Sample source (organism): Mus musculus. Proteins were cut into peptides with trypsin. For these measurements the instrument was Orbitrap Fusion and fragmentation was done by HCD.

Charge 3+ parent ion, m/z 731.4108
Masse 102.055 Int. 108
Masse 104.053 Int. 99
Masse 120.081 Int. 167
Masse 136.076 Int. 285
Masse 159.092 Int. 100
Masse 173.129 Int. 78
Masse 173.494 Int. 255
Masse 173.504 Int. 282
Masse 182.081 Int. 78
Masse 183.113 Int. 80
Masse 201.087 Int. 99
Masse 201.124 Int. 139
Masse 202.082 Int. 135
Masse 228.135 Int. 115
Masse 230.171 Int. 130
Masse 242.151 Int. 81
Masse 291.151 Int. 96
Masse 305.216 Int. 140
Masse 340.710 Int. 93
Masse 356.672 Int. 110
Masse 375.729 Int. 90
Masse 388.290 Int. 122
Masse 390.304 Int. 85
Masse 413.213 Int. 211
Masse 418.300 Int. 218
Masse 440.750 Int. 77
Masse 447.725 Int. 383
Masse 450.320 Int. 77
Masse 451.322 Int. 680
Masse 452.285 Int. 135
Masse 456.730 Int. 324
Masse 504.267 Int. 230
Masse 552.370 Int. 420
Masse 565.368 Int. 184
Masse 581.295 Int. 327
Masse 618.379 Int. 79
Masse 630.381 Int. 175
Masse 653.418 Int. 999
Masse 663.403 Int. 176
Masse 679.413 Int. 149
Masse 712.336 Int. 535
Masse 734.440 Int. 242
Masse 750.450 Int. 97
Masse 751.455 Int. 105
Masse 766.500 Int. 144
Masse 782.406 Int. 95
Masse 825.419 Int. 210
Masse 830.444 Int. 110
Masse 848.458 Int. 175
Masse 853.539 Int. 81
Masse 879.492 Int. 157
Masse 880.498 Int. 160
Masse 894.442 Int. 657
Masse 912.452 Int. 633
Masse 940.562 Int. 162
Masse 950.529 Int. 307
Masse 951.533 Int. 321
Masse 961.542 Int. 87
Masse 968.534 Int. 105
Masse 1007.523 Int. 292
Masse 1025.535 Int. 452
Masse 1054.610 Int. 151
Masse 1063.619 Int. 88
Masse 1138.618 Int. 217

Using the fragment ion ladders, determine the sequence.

The neutral mass calculated from the precursor m/z 731.4108 and charge 3+ is 2191.211 Da.

y series, read from the C-terminus, beginning at water plus a proton (19.018):
y1 451.322: +432.304 = K(+304.21)
y2 552.370: +101.048 = T
y3 653.418: +101.048 = T
y4 766.500: +113.082 = L/I
y5 853.539: +87.039 = S
y6 940.562: +87.023 = S
y7 1054.610: +114.048 = N
Mass difference, last y ion to MH+: 1137.61 = a stretch of undetermined residues

Reading from the N-terminal end, the b series starts at a proton (1.007):
b2 581.295: +580.288 = maybe E + M(+15.99), after taking off the terminal +304.21; order not shown
b3 712.336: +131.041 = M
b4 825.419: +113.083 = L/I
b5 912.452: +87.033 = S
b6 1025.535: +113.083 = L/I
b7 1138.618: +113.083 = L/I

These singly charged ions give only part of the sequence: <580.288>MLSLLNSSLTTK(tmtpro). Mass does not tell L from I, so L stands for either.

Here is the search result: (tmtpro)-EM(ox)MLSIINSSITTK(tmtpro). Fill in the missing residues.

- (tmtpro)-EM(ox): calculated 580.285, observed 580.288
Whole peptide: calculated 2191.209 Da, measured 2191.211.

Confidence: 98%
Peak identities: 102.06 is E immonium | 104.05 is M immonium | 173.13 is LS-28 internal | 183.11 is LS-18 internal | 201.12 is LS internal | 202.08 is NS internal | 228.14 is IN internal | 305.22 is tag ion | 451.32 is y1 | 552.37 is y2 | 581.30 is b2 | 653.42 is y3 | 712.34 is b3 | 766.50 is y4 | 825.42 is b4 | 848.46 is b5-64 | 853.54 is y5 | 894.44 is b5-18 | 912.45 is b5 | 940.56 is y6 | 961.54 is b6-64 | 1007.52 is b6-18 | 1025.54 is b6 | 1054.61 is y7 | 1138.62 is b7